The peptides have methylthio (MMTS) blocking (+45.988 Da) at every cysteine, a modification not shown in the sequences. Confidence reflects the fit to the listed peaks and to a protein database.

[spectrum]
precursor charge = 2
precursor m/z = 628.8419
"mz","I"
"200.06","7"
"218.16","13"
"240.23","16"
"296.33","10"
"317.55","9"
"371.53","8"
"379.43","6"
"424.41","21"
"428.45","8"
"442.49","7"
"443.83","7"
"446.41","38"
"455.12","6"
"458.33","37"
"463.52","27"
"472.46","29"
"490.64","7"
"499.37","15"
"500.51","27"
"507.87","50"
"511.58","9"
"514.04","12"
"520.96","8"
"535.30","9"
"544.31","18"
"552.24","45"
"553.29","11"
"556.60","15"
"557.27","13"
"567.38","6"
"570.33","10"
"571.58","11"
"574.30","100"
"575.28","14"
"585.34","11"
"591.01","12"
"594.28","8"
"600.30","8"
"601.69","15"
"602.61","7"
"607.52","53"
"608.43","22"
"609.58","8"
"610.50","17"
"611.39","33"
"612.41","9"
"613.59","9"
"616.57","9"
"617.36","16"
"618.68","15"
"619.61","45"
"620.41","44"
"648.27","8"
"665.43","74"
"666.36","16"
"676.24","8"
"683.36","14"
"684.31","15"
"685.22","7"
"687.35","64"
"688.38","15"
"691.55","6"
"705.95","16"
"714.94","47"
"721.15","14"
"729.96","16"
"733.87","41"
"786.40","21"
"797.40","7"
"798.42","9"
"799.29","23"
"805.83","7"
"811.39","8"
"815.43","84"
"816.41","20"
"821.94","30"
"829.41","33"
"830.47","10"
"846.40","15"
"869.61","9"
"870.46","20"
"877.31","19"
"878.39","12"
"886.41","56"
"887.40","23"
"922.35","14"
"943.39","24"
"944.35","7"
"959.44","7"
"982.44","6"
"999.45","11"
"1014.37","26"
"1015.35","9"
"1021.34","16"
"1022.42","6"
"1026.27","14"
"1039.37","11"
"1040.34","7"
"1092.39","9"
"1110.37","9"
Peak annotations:
y(2)-H2O	200.06
y(2)	218.16
y(4)	446.41
y(8)²⁺	472.46
y(9)²⁺	507.87
b(5)-H2O	552.24
b(5)-H2O M+1	553.29
y(5)-NH3	557.27
b(5)	570.33
y(5)	574.30
y(5) M+1	575.28
parent-H2O²⁺	619.61
b(6)	683.36
y(6)	687.35
y(6) M+1	688.38
y(7)-H2O	797.40
y(7)-NH3	798.42
b(7)	811.39
y(7)	815.43
y(7) M+1	816.41
b(8)-H2O	922.35
y(8)	943.39
y(8) M+1	944.35
y(9)	1014.37
y(9) M+1	1015.35
b(9)	1039.37
b(9) M+1	1040.34
Likeliest peptide: ELAQQIQEVAK
Posterior probability: 0.90
Mods: none
Formula: C54H93N15O19
Error: -6.3 ppm
Explained intensity: 36%
Measured neutral mass: 1255.669 Da

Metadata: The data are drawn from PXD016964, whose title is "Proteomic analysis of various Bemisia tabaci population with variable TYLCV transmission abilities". Sample organism: Bemisia tabaci. Sample details: material: whole adult insects; medium: cotton seedlings. Peptides were generated by digestion with trypsin. Tandem mass spectra were obtained on LTQ Orbitrap Velos. MS2 resolution: low (0.5 m/z tolerance).